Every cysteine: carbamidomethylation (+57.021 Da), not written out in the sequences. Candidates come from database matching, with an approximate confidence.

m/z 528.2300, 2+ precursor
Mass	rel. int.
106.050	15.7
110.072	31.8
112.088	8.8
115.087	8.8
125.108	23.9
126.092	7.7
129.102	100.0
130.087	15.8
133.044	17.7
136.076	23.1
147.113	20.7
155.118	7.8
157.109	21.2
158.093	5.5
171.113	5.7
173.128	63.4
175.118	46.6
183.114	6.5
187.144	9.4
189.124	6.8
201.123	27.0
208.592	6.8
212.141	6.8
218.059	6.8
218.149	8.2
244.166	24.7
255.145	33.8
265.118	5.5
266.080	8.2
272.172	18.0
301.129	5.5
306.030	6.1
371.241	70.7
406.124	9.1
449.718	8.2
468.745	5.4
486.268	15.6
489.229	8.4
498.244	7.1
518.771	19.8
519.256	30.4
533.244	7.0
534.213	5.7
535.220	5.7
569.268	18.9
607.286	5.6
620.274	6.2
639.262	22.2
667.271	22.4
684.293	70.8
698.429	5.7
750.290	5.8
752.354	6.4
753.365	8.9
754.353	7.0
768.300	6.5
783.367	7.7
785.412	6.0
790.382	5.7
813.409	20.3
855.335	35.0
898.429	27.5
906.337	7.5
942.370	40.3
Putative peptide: LSSEKGMGCS (99%)
Theoretical neutral mass: 1054.4423 Da
Bonds covered: 6 of 9
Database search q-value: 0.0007
Species: Homo sapiens
Observed mass: 1054.445 Da
Peak annotations: {"106.05": "y1", "266.08": "y2", "639.26": "y6", "768.30": "y7", "855.34": "y8", "942.37": "y9", "201.12": "b2", "790.38": "b8", "750.29": "y7-H2O", "183.11": "b2-H2O", "173.13": "a2", "406.12": "int. GMGC", "133.04": "immonium C(cam)"}

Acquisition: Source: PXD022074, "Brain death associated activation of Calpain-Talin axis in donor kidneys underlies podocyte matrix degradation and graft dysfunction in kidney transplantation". The material is from Homo sapiens. Digestion: trypsin. Note that the instrument was Q Exactive HF.